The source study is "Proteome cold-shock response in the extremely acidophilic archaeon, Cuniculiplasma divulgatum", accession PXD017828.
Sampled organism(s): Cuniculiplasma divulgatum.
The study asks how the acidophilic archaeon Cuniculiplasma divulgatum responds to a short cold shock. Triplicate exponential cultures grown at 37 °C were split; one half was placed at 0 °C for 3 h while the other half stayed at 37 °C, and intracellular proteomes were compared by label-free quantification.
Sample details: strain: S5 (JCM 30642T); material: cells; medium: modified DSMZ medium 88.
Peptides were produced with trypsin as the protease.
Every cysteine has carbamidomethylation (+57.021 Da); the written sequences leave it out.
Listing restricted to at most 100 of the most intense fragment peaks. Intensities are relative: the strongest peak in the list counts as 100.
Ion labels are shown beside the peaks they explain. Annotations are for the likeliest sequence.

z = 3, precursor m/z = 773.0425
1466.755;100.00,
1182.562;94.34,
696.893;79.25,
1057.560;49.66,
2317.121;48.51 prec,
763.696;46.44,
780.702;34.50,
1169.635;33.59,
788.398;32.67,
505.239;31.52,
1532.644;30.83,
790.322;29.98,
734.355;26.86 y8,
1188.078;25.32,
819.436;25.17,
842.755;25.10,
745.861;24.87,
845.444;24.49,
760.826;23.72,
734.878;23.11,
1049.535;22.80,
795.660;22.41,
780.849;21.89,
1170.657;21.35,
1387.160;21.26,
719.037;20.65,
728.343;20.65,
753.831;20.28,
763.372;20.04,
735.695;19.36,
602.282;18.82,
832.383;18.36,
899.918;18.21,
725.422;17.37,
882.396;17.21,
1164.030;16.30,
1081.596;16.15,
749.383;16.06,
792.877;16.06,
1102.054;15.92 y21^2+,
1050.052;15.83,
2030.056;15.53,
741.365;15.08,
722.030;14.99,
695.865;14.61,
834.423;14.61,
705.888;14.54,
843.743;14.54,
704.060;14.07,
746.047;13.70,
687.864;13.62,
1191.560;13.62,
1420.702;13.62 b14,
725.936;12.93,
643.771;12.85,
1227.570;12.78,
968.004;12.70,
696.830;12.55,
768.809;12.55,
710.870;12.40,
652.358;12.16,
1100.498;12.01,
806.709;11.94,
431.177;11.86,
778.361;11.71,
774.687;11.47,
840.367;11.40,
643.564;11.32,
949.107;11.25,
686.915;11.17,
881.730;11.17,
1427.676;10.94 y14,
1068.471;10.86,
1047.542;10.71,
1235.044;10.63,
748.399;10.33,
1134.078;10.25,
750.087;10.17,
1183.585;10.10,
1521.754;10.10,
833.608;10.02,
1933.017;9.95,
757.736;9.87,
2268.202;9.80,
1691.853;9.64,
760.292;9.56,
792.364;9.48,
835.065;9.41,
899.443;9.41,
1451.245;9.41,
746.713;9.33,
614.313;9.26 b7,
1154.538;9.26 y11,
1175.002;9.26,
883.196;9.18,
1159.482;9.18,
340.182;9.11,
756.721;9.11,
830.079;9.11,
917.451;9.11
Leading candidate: GGLDSAIYITTAQEYDGSLSGAK (confidence 65%); else AIEALKNAEGQPADAIMNLM(ox)SN (confidence 10%)
The fragments do not clearly separate these candidates.